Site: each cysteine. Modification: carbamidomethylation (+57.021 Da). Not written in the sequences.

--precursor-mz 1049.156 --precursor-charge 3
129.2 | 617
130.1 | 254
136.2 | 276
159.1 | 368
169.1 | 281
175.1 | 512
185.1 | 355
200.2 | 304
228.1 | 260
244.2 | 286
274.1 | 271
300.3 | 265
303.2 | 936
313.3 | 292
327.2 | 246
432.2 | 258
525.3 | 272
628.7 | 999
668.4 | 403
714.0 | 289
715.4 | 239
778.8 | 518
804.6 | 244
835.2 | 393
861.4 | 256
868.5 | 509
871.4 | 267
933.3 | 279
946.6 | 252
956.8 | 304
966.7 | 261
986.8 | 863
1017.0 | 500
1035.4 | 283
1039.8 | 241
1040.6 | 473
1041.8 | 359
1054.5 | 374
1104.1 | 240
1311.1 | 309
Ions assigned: 175.1 [y1]; 303.2 [y2]; 668.4 [y5]; 868.5 [y7]; 1054.5 [y8]; 714.0 [y11++]; 1311.1 [y20++]; 185.1 [b2]; 313.3 [b3]; 525.3 [b5]; 628.7 [b10++]; 778.8 [b13++]; 136.2 [immonium Y]; 159.1 [immonium W]
Putative peptide: LAQVLYHDWEAETYDEKWSISYDQR, 0.90
PTMs: none; Molecular formula: C143H201N35O46; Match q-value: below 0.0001; Protein match: Methyltransferase, UbiE/COQ5 family protein (MSMEG_1049, A0QRA8); Protein positions: 30-54

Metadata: Species: Mycolicibacterium smegmatis. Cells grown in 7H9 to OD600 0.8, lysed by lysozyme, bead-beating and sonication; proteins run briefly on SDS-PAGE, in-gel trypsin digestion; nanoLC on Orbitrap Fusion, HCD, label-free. The sample: material: whole cells; medium: Middlebrook 7H9; time: mid-exponential phase (OD600 0.8); genotype: wild type. Proteolytic enzyme: trypsin. Instrument: Orbitrap Fusion. MS2 resolution: low (0.5 m/z tolerance).